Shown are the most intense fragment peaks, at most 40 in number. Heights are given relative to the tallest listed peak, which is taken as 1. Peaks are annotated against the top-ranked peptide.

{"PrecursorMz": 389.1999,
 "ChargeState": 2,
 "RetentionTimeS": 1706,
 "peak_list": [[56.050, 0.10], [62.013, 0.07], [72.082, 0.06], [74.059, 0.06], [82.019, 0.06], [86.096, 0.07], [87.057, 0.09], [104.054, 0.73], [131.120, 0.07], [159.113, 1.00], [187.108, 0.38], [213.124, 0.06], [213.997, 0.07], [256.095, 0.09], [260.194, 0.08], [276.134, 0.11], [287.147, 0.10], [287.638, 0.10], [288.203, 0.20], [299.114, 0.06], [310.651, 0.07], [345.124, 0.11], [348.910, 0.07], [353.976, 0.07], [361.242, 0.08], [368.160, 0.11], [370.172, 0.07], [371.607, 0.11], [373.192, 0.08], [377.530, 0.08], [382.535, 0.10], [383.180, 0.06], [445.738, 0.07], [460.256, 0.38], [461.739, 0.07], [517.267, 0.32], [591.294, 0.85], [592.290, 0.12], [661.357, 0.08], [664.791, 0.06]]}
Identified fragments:
y2	288.203
y4	460.256
y5	591.294
b2	187.108
y5-18^2	287.147
y5-17^2	287.638
a2	159.113
imm. V	72.082
imm. L/I	86.096
imm. M	104.054
Call: SVMGDIR (leaning, 75%)
Measured neutral mass: 776.385 Da

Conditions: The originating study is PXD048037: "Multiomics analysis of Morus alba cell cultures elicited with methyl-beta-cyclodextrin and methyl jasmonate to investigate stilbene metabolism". Material from Morus alba was analysed. Experimental condition: material: suspension culture cells; extract: total protein, phenol extraction, tryptic digest. Proteins were cut into peptides with trypsin. The spectra come from 6550 iFunnel Q-TOF LC/MS, and fragmentation was by CID.